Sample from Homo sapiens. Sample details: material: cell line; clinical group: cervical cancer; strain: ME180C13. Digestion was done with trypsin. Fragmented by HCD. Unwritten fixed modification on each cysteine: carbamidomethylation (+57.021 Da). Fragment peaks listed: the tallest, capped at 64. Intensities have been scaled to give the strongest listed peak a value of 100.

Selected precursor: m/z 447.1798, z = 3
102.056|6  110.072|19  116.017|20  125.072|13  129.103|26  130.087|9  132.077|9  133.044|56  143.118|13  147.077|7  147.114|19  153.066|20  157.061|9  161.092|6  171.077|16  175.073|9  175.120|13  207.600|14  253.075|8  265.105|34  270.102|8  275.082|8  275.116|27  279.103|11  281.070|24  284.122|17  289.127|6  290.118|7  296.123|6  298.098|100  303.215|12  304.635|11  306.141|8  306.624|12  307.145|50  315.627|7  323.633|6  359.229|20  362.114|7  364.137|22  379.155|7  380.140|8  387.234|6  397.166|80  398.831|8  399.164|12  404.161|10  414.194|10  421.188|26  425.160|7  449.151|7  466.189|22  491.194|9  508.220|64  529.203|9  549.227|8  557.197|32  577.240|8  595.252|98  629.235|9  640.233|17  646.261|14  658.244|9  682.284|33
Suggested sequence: CHVCTSSSNCK
Posterior probability: 99%
Modified residues: only the fixed ones
Precursor mass error: +4.5 ppm
Matched intensity: 64%
Bond coverage: 9 of 10
Protein: Lymphocyte antigen 6D (LY6D, Q14210)
Protein positions: 23-33
Order taken from the database: C1-H2
Peak annotations:
m/z 110.07: imm. H
m/z 129.10: y1-H2O
m/z 130.09: y1-NH3
m/z 133.04: a1
m/z 147.08: int(SS-CO)
m/z 147.11: y1
m/z 157.06: int(SS-H2O)
m/z 175.07: int(SS)
m/z 270.10: a2
m/z 275.08: int(NC)
m/z 279.10: b4++
m/z 289.13: y5-H2O++
m/z 290.12: y2-NH3
m/z 298.10: b2
m/z 307.15: y2
m/z 362.11: int(SNC)
m/z 364.14: b6-H2O++
m/z 379.16: b3-H2O
m/z 397.17: b3
m/z 404.16: y3-NH3
m/z 421.19: y3
m/z 491.19: y4-NH3
m/z 508.22: y4
m/z 529.20: a4
m/z 557.20: b4
m/z 577.24: y5-H2O
m/z 595.25: y5
m/z 640.23: b5-H2O
m/z 658.24: b5
m/z 682.28: y6